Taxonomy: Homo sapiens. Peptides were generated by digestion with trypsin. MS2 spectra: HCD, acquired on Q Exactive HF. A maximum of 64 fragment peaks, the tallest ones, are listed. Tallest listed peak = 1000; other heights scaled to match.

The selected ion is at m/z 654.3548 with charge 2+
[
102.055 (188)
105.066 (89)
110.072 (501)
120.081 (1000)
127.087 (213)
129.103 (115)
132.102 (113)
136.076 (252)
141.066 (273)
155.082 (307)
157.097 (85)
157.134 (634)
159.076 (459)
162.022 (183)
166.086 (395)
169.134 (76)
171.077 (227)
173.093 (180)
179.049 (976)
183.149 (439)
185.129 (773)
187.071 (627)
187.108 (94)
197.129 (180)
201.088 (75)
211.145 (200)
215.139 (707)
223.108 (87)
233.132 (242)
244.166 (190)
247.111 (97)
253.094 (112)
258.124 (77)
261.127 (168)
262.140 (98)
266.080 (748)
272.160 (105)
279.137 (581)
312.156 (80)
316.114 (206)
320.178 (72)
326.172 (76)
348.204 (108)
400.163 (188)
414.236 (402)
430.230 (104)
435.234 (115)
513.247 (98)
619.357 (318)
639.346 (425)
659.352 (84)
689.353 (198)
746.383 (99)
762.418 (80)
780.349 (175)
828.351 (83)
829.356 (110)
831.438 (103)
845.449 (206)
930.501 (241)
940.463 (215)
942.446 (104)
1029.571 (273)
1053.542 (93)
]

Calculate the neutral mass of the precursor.
That works out to 1306.695 Da: (m/z − 1.00728) × 2.

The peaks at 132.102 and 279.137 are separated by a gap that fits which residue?
The spacing of 147.035 matches methionine (M) with oxidation, whose residue mass is 147.035.

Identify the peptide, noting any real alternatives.
* LASPIHPDVVM(ox)L [99%]

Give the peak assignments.
110.072 (immonium H), 132.102 (y1), 157.134 (a2), 185.129 (b2), 215.139 (y2-CH4SO), 244.166 (a3), 261.127 (y2-H2O), 272.160 (b3), 279.137 (y2), 312.156 (internal-PDV), 348.204 (internal-PIH), 435.234 (internal-SPIH), 619.357 (b6), 659.352 (internal-PIHPDV), 689.353 (y6), 762.418 (y7-CH4SO), 831.438 (b8), 930.501 (b9), 1029.571 (b10)

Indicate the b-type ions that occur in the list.
b2, b3, b6, b8, b9 and b10.

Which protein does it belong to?
Excitatory amino acid transporter 2 (SLC1A2, P43004), residues 66 to 77.